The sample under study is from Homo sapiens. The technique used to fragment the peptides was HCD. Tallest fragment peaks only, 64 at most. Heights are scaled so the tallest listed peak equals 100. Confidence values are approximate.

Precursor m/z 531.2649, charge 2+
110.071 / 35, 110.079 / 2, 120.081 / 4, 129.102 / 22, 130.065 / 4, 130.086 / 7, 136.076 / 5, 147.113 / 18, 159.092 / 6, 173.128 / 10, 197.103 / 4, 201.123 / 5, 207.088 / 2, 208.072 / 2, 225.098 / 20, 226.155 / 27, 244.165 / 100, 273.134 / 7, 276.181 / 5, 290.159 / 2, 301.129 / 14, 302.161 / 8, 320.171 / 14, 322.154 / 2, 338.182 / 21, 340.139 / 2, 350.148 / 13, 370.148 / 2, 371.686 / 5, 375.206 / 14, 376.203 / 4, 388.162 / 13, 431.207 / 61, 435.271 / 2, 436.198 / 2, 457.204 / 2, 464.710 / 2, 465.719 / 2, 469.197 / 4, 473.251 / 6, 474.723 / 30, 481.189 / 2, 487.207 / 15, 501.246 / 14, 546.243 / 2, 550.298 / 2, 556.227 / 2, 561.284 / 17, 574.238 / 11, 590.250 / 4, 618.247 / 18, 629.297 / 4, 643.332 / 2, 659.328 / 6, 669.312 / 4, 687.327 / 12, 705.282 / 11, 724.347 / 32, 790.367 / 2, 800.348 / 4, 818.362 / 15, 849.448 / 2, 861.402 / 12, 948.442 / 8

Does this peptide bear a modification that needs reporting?
None.

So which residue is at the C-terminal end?
K = lysine.

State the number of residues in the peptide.
It has 8 residues.

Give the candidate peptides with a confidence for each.
LSHYWMPK
Reliability: very high, 99%
Runners-up: none close

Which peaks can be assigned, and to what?
y1 at 147.113 | y2 at 244.165 | y3 at 375.206 | y4 at 561.284 | y5 at 724.347 | y6 at 861.402 | y6++ at 431.207 | y7 at 948.442 | y7++ at 474.723 | b2 at 201.123 | b3 at 338.182 | b4 at 501.246 | b5 at 687.327 | b6 at 818.362 | y1-H2O at 129.102 | y1-NH3 at 130.086 | y2-H2O at 226.155 | y7-H2O++ at 465.719 | b3-H2O at 320.171 | b5-H2O at 669.312 | b6-H2O at 800.348 | a2 at 173.128 | a4 at 473.251 | a5 at 659.328 | a6 at 790.367 | internal-SH-CO at 197.103 | internal-SH-H2O at 207.088 | internal-SH at 225.098 | internal-HY-CO at 273.134 | internal-HY at 301.129 | internal-YW-CO at 322.154 | internal-YW at 350.148 | internal-SHY-H2O at 370.148 | internal-SHY at 388.162 | internal-YWM at 481.189 | internal-HYW at 487.207 | internal-SHYW at 574.238 | internal-HYWM at 618.247 | Imm-H at 110.071 | Imm-Y at 136.076 | Imm-W at 159.092

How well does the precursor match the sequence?
The error is -1.1 ppm, given a calculated m/z of 531.2655.